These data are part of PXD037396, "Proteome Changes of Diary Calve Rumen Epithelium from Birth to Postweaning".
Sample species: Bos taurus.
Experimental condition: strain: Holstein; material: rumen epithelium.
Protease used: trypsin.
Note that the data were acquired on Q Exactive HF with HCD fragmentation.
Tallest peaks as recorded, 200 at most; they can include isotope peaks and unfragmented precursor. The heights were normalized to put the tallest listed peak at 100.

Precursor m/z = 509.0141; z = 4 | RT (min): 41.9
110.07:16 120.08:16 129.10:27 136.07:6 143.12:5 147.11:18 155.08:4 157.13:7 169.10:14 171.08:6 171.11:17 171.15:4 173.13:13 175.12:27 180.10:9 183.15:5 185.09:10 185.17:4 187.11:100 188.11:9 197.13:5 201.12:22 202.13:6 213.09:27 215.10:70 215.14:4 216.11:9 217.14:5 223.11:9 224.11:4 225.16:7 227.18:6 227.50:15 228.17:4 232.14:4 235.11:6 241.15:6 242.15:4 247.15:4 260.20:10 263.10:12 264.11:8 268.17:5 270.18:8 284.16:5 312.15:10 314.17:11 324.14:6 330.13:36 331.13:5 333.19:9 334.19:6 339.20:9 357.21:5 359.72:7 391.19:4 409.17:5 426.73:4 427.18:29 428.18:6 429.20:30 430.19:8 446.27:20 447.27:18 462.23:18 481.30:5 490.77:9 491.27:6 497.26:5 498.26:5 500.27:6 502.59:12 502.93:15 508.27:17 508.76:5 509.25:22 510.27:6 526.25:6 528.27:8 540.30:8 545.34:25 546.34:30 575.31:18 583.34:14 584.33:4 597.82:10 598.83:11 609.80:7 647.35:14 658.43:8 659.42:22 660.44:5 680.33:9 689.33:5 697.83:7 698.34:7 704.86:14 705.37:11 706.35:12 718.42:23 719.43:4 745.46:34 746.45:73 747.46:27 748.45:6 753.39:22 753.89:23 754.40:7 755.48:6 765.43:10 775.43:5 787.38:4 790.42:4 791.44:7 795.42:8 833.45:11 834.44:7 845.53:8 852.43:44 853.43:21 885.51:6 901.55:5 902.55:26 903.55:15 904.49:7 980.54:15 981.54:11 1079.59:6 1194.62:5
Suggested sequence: VDVDVPDVDVKGPDWHLK
Est. probability: 0.99
Chemical formula: C92H141N23O29
Monoisotopic mass: 2032.0266 Da
Backbone bonds with an ion: 14 of 17
Species: Bos taurus
Neutral mass: 2032.027 Da
Stretches of unproven order: V1-D2, P13-D14, W15-H16
Interpreted peaks: 187.11 -> a2 | 215.10 -> b2 | 852.43 -> y7 | 330.13 -> internal-DVD | 429.20 -> b4 | 427.18 -> internal-DVPD | 129.10 -> y1-H2O | 753.89 -> y13(2+) isotope | 753.39 -> y13(2+) | 853.43 -> y7 isotope | 147.11 -> y1 | 110.07 -> immonium H | 980.54 -> y8 | 502.93 -> y13(3+) isotope | 704.86 -> y12(2+) | 647.35 -> y11(2+) | 583.34 -> y4 | 502.59 -> y13(3+) | 314.17 -> b3 | 705.37 -> y12(2+) isotope | 981.54 -> y8 isotope | 597.82 -> y10(2+) | 260.20 -> y2 | 312.15 -> internal-DVP | 216.11 -> b2 isotope | 490.77 -> y8(2+) | 188.11 -> a2 isotope | 430.19 -> b4 isotope | 795.42 -> y6 | 528.27 -> b5 | 540.30 -> y9(2+) | 834.44 -> y7-H2O | 526.25 -> internal-PDVDV | 500.27 -> a5 | 491.27 -> y8(2+) isotope | 428.18 -> internal-DVPD isotope | 1079.59 -> y9 | 1194.62 -> y10 | 331.13 -> internal-DVD isotope | 426.73 -> y7(2+)